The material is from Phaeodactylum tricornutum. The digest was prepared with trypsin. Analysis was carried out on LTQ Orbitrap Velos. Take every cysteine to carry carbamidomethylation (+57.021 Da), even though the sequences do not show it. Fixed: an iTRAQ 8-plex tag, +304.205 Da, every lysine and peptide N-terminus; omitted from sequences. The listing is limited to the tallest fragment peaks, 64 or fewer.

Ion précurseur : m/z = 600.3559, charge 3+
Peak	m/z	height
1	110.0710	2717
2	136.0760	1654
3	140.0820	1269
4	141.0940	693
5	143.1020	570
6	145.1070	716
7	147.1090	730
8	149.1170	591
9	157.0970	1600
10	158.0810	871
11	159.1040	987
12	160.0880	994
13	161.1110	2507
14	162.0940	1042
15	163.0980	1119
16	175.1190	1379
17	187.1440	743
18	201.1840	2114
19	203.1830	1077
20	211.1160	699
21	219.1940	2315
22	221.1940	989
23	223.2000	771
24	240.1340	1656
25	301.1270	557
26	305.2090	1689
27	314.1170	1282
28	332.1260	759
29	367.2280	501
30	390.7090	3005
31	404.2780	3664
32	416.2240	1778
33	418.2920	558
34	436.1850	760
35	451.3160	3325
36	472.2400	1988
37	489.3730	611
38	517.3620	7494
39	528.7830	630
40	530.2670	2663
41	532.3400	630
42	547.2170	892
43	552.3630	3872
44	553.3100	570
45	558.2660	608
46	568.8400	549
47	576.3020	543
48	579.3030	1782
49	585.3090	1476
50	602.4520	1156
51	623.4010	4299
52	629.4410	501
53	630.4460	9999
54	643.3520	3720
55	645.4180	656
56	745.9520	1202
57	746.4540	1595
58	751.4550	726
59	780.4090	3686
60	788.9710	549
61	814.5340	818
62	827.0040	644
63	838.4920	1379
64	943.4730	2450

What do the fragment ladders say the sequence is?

The precursor is at m/z 600.3559, its charge is 3+, and its neutral mass is 1798.046 Da.

y ladder (C-terminus first), start = water + proton (19.018):
y1 451.3160: +432.2982 = K(+304.21)
y2 552.3630: +101.0470 = T
y3 623.4010: +71.0380 = A
y4 751.4550: +128.0540 = Q
y5 838.4920: +87.0370 = S
Beyond the last y ion, up to the whole peptide (MH+): 960.56 = a stretch that the mass alone does not identify

b-ion series, N-terminus onward, starting at 1.007 (a proton):
b1 404.2780: +403.2707 = V with the terminal +304.21
b2 517.3620: +113.0840 = L/I
b3 630.4460: +113.0840 = L/I
b5 814.5340: +184.0880 = a gap that may be P + S (this step gives no order)

Given the precursor mass, the b ion at 814.5340 and the y ion at 838.4920 break bonds that are 147.03 apart: M(+15.99)

These singly charged ions give only part of the sequence: VLL(184.0880 Da)M(+15.99)SQATK. Read L as L or I.

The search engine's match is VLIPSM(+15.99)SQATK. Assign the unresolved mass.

Gap 184.0880 -> PS (184.085)
Peptide mass: 1798.048 Da (calculated).

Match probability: 0.99
Identified fragments: 305.2090: cleaved tag, 314.1170: int PSM(+15.99)-18, 332.1260: int PSM(+15.99), 367.2280: y4-18^2+, 404.2780: b1, 451.3160: y1, 489.3730: a2, 517.3620: b2, 547.2170: int PSM(+15.99)SQ, 552.3630: y2, 553.3100: y8-64^2+, 576.3020: y8-18^2+, 585.3090: y8^2+, 602.4520: a3, 623.4010: y3, 630.4460: b3, 751.4550: y4, 814.5340: b5, 838.4920: y5